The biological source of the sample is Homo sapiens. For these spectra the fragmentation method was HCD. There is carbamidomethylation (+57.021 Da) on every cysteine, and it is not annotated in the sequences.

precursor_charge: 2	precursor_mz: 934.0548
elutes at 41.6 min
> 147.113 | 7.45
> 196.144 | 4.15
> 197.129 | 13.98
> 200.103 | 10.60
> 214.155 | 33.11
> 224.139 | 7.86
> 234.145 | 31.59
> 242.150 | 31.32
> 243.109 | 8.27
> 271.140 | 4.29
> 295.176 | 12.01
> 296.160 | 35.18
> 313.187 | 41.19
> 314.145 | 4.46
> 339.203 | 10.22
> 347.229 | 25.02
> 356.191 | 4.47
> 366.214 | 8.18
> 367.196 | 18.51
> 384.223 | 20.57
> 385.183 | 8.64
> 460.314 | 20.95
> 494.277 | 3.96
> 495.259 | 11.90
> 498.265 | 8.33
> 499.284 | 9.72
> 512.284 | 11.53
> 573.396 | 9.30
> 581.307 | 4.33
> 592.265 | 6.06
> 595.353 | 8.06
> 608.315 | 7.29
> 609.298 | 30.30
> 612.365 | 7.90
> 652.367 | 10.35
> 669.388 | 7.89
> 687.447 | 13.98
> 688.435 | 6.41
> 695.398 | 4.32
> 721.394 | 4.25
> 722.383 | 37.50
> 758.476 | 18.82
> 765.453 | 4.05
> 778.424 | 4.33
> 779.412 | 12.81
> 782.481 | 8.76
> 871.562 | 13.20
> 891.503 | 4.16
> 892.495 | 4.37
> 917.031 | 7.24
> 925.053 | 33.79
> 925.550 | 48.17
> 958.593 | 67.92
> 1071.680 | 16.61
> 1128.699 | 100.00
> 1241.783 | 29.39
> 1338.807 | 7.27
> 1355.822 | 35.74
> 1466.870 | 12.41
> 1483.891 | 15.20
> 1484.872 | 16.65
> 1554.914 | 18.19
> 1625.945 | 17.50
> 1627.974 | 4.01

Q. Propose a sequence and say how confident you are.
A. QLAAQNLGISLANLLLSK, 0.99

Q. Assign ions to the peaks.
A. y1 = 147.113 | int(AQ) = 200.103 | a2 = 214.155 | b2-H2O = 224.139 | y2 = 234.145 | b2 = 242.150 | int(QN) = 243.109 | int(AAQ) = 271.140 | b3-H2O = 295.176 | b3-NH3 = 296.160 | b3 = 313.187 | int(AQN) = 314.145 | y3 = 347.229 | int(QNL) = 356.191 | b4-H2O = 366.214 | b4-NH3 = 367.196 | b4 = 384.223 | int(AAQN) = 385.183 | y4 = 460.314 | b5-H2O = 494.277 | b5-NH3 = 495.259 | b5 = 512.284 | y5 = 573.396 | b6-H2O = 608.315 | b6-NH3 = 609.298 | y6 = 687.447 | b7-H2O = 721.394 | b7-NH3 = 722.383 | y7 = 758.476 | b8-H2O = 778.424 | b8-NH3 = 779.412 | y8 = 871.562 | b9-H2O = 891.503 | b9-NH3 = 892.495 | precursor-H2O^2 = 925.053 | precursor-NH3^2 = 925.550 | y9 = 958.593 | y10 = 1071.680 | y11 = 1128.699 | y12 = 1241.783 | y13-NH3 = 1338.807 | y13 = 1355.822 | y14-NH3 = 1466.870 | y14 = 1483.891 | y15 = 1554.914 | y16 = 1625.945